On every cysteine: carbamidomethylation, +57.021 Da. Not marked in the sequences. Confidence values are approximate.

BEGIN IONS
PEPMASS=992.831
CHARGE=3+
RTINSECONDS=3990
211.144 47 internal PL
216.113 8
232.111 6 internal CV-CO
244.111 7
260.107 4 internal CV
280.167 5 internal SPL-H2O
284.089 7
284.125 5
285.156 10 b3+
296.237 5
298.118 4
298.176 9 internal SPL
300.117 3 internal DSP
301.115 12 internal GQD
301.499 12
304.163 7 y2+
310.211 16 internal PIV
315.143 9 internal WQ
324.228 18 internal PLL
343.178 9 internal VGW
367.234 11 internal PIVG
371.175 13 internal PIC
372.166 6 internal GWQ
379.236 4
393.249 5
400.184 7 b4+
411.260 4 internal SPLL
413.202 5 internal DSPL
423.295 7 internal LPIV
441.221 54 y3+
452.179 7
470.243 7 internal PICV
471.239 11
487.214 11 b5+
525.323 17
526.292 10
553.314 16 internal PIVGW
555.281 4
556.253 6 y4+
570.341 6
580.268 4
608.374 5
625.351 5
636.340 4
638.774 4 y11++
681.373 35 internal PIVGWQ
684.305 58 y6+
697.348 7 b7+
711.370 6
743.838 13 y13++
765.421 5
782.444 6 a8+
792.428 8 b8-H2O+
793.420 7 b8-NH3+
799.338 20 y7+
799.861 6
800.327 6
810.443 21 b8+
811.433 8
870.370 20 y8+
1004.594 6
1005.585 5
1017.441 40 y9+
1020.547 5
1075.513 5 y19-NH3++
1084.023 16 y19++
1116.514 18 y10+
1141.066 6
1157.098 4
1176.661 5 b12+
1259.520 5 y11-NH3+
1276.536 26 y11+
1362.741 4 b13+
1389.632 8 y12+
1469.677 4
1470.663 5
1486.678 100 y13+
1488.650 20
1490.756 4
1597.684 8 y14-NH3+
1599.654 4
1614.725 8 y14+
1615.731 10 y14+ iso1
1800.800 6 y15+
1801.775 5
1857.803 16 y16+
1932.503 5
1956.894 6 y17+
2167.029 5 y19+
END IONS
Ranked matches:
#1 VGQDSPLLPIVGWQPICVFADGADHER | 99%
Theoretical neutral mass: 2975.4600 Da
Bonds covered: 20 of 26
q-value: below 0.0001
Taxon: Streptomyces peucetius

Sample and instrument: This sample is of Streptomyces peucetius subsp. caesius origin. Proteins were subjected to digestion with trypsin. Fragmentation was carried out by HCD, with Q Exactive HF as the instrument.